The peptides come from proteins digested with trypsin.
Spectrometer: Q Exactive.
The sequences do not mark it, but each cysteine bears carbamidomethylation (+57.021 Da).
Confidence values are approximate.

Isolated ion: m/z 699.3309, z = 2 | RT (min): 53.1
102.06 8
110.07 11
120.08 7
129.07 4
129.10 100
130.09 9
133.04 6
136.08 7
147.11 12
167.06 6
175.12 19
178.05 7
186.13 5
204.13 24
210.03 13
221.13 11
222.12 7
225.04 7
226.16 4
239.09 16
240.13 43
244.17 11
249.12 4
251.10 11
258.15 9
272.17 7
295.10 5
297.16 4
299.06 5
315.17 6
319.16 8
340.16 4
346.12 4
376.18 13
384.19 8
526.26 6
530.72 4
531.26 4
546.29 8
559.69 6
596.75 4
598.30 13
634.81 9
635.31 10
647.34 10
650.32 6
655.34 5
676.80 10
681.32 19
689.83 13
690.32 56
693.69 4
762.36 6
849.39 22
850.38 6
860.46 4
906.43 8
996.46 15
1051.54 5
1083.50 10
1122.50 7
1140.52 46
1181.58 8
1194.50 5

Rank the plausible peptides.
EKGSFSDTGLGDGK [99%]

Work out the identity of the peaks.
ion	m/z
a1	102.06
F immonium	120.08
y1-H2O	129.10
y1-NH3	130.09
y1	147.11
y2-H2O	186.13
y2	204.13
b2-H2O	240.13
b2	258.15
b3-H2O	297.16
b3	315.17
y3	319.16
y4	376.18
b4-H2O	384.19
b5-H2O	531.26
y6	546.29
y13^2	634.81
y13^2 iso1	635.31
y7	647.34
p-H2O^2	690.32
y8	762.36
y9	849.39
y10	996.46
y11	1083.50
y12-H2O	1122.50
y12	1140.52

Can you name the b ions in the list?
b2 and b3.

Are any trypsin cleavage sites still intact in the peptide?
After K2; 1 in total.

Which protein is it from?
Thyroid hormone receptor-associated protein 3 (THRAP3, Q9Y2W1, Homo sapiens), residues 374 to 387.

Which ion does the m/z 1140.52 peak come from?
The signal at m/z 1140.52 corresponds to y12, namely the last 12 residues (GSFSDTGLGDGK), charge 1+.